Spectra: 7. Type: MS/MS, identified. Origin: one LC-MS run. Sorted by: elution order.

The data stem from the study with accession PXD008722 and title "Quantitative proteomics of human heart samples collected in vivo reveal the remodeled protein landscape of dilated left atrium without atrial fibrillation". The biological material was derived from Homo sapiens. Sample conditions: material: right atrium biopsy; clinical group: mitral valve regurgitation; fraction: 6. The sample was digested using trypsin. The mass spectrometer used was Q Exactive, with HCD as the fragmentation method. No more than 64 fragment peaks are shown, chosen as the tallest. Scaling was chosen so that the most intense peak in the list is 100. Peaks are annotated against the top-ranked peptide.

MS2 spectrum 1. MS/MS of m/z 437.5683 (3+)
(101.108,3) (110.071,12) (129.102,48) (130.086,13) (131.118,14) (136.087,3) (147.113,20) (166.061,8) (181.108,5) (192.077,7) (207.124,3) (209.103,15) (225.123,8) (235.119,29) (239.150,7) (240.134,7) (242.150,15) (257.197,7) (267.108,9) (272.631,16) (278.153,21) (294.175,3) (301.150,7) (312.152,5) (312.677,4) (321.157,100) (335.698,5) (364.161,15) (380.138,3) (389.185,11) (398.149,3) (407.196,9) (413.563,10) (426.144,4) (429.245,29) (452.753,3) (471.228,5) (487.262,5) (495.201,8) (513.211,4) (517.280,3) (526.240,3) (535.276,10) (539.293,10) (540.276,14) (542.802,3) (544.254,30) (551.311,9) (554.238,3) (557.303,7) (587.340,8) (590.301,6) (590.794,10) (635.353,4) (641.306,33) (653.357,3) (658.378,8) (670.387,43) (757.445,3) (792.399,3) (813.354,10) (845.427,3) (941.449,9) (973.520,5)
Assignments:
- 147.113: y1+
- 278.153: y2+
- 407.196: y3+
- 544.254: y4+
- 272.631: y4++
- 641.306: y5+
- 321.157: y5++
- 813.354: y7+
- 941.449: y8+
- 471.228: y8++
- 535.276: y9++
- 242.150: b2+
- 670.387: b6+
- 335.698: b6++
- 452.753: b8++
- 129.102: y1-H2O+
- 130.086: y1-NH3+
- 389.185: y3-H2O+
- 526.240: y4-H2O+
- 312.152: y5-H2O++
- 590.301: y10-H2O++
- 590.794: y10-NH3++
- 225.123: b2-NH3+
- 653.357: b6-NH3+
- 207.124: internal-PH-CO
- 235.119: internal-PH
- 257.197: internal-KK
- 267.108: internal-HE
- 301.150: internal-KGD
- 364.161: internal-PHE
- 380.138: internal-HEM-H2O
- 398.149: internal-HEM
- 429.245: internal-KKGD
- 495.201: internal-PHEM
- 101.108: immonium K
- 110.071: immonium H
Match: IQKKGDPHEMK
Match confidence: 99%
Also possible: none found

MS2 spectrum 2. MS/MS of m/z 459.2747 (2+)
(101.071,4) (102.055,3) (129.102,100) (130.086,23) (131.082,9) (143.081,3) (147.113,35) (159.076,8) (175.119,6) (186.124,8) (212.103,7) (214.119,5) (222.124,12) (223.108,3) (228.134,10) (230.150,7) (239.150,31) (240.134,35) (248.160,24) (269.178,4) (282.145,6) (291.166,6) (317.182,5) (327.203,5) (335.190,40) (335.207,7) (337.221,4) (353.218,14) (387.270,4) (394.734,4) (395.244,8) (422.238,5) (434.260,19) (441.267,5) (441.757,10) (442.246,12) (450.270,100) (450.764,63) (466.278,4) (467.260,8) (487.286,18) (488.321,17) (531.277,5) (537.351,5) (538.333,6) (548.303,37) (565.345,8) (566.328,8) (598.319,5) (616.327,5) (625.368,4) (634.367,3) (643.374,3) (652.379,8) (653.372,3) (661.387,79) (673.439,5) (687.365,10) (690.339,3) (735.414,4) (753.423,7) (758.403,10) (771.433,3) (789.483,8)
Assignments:
- 147.113: y1+
- 248.160: y2+
- 335.190: y3+
- 434.260: y4+
- 548.303: y5+
- 661.387: y6+
- 789.483: y7+
- 395.244: y7++
- 771.433: b7+
- 129.102: y1-H2O+
- 130.086: y1-NH3+
- 230.150: y2-H2O+
- 317.182: y3-H2O+
- 531.277: y5-NH3+
- 643.374: y6-H2O+
- 239.150: b2-H2O+
- 240.134: b2-NH3+
- 353.218: b3-NH3+
- 466.278: b4-H2O+
- 467.260: b4-NH3+
- 565.345: b5-H2O+
- 566.328: b5-NH3+
- 652.379: b6-H2O+
- 753.423: b7-H2O+
- 101.071: a1+
- 450.270: prec-H2O++
- 450.764: prec-NH3++
- 186.124: internal-NV-CO
- 214.119: internal-NV
- 228.134: internal-LN
- 327.203: internal-LNV
Match: QKLNVSTK
Match confidence: 99%
Also possible: none found

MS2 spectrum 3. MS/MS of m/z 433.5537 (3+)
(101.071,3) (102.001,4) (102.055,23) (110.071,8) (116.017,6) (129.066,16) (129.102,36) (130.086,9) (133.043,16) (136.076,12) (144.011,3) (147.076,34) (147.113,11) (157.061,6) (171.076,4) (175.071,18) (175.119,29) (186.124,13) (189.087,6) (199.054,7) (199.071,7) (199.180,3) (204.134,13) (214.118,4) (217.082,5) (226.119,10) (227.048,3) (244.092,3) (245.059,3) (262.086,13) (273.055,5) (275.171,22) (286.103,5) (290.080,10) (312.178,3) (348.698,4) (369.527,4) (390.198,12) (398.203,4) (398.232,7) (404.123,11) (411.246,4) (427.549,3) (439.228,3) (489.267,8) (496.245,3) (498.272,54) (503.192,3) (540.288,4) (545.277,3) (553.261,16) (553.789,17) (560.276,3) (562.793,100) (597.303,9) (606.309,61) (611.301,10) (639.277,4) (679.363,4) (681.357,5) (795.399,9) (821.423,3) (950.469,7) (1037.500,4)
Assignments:
- 175.119: y1+
- 312.178: y2+
- 411.246: y3+
- 540.288: y4+
- 348.698: y5++
- 398.232: y6++
- 498.272: y8++
- 562.793: y9++
- 606.309: y10++
- 175.071: b2+
- 679.363: y5-NH3+
- 489.267: y8-H2O++
- 553.789: y9-H2O++
- 597.303: y10-H2O++
- 157.061: b2-H2O+
- 286.103: b3-H2O+
- 147.076: a2+
- 427.549: prec-H2O+++
- 189.087: internal-SE-CO
- 199.071: internal-SE-H2O
- 217.082: internal-SE
- 102.055: immonium E
- 110.071: immonium H
Match: SSEEAVREVHR
Match confidence: 99%
Also possible: none found
Likely interfering peptide: C[Carbamidomethyl]ENVNKYDAGK (3+, m/z 433.20): y1+ 147.113, y2+ 204.134, y3+ 275.171, b2+ 290.080, y4+ 390.198, b3+ 404.123, b4+ 503.192, y5+ 553.261, y6+ 681.357, y7+ 795.399

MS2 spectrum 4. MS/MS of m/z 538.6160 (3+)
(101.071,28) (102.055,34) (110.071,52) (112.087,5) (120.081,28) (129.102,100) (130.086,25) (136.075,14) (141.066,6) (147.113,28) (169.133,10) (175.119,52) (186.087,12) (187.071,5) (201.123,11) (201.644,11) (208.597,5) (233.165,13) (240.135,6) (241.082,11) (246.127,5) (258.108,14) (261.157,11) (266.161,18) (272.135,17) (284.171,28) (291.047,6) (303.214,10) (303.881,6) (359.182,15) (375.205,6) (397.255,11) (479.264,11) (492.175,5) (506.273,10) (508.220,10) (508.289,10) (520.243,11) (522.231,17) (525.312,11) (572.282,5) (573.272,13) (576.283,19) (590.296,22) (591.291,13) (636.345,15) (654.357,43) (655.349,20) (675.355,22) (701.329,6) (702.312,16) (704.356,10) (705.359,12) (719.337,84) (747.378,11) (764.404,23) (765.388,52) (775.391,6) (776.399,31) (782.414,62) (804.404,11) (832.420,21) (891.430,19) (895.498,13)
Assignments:
- 147.113: y1+
- 284.171: y2+
- 397.255: y3+
- 525.312: y4+
- 654.357: y5+
- 782.414: y6+
- 895.498: y7+
- 375.205: b3+
- 590.296: b5+
- 719.337: b6+
- 832.420: b7+
- 129.102: y1-H2O+
- 130.086: y1-NH3+
- 266.161: y2-H2O+
- 508.289: y4-NH3+
- 636.345: y5-H2O+
- 764.404: y6-H2O+
- 765.388: y6-NH3+
- 572.282: b5-H2O+
- 573.272: b5-NH3+
- 701.329: b6-H2O+
- 702.312: b6-NH3+
- 258.108: internal-QE
- 492.175: internal-M[Oxidation]SQE
- 101.071: immonium Q
- 102.055: immonium E
- 110.071: immonium H
Match: KVM[Oxidation]SQEIQEQLHK
Match confidence: 99%
Also possible: none found

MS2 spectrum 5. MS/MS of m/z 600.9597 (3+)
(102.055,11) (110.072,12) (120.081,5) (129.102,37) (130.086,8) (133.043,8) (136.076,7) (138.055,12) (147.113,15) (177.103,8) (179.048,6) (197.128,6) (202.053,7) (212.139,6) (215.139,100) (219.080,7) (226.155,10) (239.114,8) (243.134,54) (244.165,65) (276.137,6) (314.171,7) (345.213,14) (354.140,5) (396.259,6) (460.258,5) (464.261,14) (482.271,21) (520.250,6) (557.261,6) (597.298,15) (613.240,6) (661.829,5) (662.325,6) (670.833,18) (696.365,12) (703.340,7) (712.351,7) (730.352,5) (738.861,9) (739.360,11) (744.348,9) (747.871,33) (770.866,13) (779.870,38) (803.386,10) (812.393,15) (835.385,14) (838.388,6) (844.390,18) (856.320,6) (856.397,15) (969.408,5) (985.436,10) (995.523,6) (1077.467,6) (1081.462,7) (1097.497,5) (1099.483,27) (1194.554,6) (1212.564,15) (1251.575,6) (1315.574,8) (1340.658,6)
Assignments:
- 147.113: y1+
- 244.165: y2+
- 345.213: y3+
- 482.271: y4+
- 597.298: y5+
- 696.365: y6+
- 856.397: y7+
- 985.436: y8+
- 1099.483: y9+
- 1212.564: y10+
- 1340.658: y11+
- 670.833: y11++
- 744.348: y12++
- 779.870: y13++
- 520.250: y13+++
- 844.390: y14++
- 243.134: b2+
- 314.171: b3+
- 129.102: y1-H2O+
- 130.086: y1-NH3+
- 226.155: y2-H2O+
- 464.261: y4-H2O+
- 838.388: y7-H2O+
- 1081.462: y9-H2O+
- 1194.554: y10-H2O+
- 661.829: y11-H2O++
- 662.325: y11-NH3++
- 712.351: y12-CH4SO++
- 747.871: y13-CH4SO++
- 770.866: y13-H2O++
- 812.393: y14-CH4SO++
- 835.385: y14-H2O++
- 215.139: a2+
- 219.080: internal-AM[Oxidation]
- 239.114: internal-HT
- 276.137: internal-M[Oxidation]K
- 354.140: internal-DHT
- 460.258: internal-AM[Oxidation]KL
- 102.055: immonium E
- 110.072: immonium H
- 133.043: immonium C(cam)
Match: LEAM[Oxidation]KLNEC[Carbamidomethyl]VDHTPK
Match confidence: 99%
Also possible: none found

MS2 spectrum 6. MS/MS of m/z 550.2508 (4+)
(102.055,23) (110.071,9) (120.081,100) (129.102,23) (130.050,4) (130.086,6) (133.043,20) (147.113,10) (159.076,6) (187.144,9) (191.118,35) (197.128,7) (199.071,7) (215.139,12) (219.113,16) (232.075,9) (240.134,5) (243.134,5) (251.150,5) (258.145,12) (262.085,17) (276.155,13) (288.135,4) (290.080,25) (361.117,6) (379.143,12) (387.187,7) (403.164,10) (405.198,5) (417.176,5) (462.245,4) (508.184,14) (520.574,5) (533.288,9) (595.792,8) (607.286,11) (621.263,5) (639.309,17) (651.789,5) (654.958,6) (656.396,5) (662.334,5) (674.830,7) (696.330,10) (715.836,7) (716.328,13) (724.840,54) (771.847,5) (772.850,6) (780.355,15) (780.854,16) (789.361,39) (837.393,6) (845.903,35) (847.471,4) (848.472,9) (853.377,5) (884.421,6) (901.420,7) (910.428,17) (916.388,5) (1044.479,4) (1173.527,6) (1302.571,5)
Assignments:
- 147.113: y1+
- 276.155: y2+
- 405.198: y3+
- 533.288: y4+
- 662.334: y5+
- 595.792: y9++
- 639.309: y10++
- 696.330: y11++
- 724.840: y12++
- 789.361: y13++
- 845.903: y14++
- 910.428: y15++
- 607.286: y15+++
- 219.113: b2+
- 379.143: b3+
- 508.184: b4+
- 621.263: b5+
- 129.102: y1-H2O+
- 130.086: y1-NH3+
- 258.145: y2-H2O+
- 387.187: y3-H2O+
- 715.836: y12-H2O++
- 716.328: y12-NH3++
- 780.355: y13-H2O++
- 780.854: y13-NH3++
- 837.393: y14-NH3++
- 901.420: y15-H2O++
- 191.118: a2+
- 215.139: internal-EL-CO
- 232.075: internal-AC[Carbamidomethyl]
- 243.134: internal-EL
- 262.085: internal-C[Carbamidomethyl]E-CO
- 290.080: internal-C[Carbamidomethyl]E
- 361.117: internal-AC[Carbamidomethyl]E
- 403.164: internal-C[Carbamidomethyl]EL
- 102.055: immonium E
- 120.081: immonium F
- 133.043: immonium C(cam)
Match: FAC[Carbamidomethyl]ELEGNSGRWEEKEEK
Match confidence: 99%
Also possible: none found

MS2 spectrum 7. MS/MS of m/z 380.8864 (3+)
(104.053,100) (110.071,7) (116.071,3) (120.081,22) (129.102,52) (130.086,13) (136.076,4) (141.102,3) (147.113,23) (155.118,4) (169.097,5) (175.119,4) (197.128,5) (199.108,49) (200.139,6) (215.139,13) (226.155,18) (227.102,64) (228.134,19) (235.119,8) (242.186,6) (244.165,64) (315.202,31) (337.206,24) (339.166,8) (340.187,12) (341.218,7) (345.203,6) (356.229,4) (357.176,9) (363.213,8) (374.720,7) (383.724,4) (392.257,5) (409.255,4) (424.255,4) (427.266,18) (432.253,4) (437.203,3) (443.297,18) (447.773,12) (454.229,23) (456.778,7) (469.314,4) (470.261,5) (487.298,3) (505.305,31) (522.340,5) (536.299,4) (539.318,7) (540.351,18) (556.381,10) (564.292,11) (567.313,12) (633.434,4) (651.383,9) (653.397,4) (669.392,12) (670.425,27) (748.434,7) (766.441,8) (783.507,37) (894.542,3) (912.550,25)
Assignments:
- 147.113: y1+
- 244.165: y2+
- 315.202: y3+
- 443.297: y4+
- 556.381: y5+
- 670.425: y6+
- 783.507: y7+
- 392.257: y7++
- 912.550: y8+
- 456.778: y8++
- 505.305: y9++
- 337.206: y9+++
- 129.102: y1-H2O+
- 130.086: y1-NH3+
- 226.155: y2-H2O+
- 653.397: y6-NH3+
- 894.542: y8-H2O+
- 447.773: y8-H2O++
- 141.102: internal-AP-CO
- 169.097: internal-AP
- 199.108: internal-PE-CO
- 200.139: internal-KA
- 227.102: internal-PE
- 228.134: internal-IN
- 242.186: internal-IK
- 339.166: internal-EIN-H2O
- 340.187: internal-PEI
- 341.218: internal-INI
- 356.229: internal-NIK
- 357.176: internal-EIN
- 427.266: internal-NIKA
- 454.229: internal-PEIN
- 469.314: internal-INIK
- 470.261: internal-EINI
- 567.313: internal-PEINI
- 104.053: immonium M
Match: MPEINIKAPK
Match confidence: 99%
Also possible: none found